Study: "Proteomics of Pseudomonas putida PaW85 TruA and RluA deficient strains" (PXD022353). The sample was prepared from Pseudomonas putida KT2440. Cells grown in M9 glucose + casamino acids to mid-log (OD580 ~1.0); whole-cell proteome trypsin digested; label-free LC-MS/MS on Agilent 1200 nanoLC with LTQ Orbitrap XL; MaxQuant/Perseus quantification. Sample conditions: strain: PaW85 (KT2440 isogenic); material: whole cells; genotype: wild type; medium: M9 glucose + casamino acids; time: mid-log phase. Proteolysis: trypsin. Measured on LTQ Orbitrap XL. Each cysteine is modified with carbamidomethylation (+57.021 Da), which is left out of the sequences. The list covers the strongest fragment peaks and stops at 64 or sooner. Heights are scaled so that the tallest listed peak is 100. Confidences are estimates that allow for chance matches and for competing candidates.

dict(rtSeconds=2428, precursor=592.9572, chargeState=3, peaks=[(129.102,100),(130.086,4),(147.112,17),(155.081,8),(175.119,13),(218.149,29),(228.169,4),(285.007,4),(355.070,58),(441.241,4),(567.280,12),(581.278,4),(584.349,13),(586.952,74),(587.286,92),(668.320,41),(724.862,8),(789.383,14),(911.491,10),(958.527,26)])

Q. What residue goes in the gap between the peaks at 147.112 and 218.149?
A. That is a gap of 71.037, so it matches alanine (A) (residue mass 71.037).

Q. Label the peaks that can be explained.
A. 129.102: y1-H2O, 130.086: y1-NH3, 147.112: y1, 218.149: y2, 441.241: y7(2+), 567.280: y9(2+), 586.952: precursor-H2O(3+), 587.286: precursor-NH3(3+), 668.320: y11(2+), 724.862: y12(2+), 789.383: y13(2+)

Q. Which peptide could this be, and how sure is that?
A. QAEIAMHDKKYDEAK
Probability: 0.99

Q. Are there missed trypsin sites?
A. Yes, 2: after K9 and K10.

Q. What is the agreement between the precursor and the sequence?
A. The m/z calculates to 592.9577, so the error is -0.8 ppm.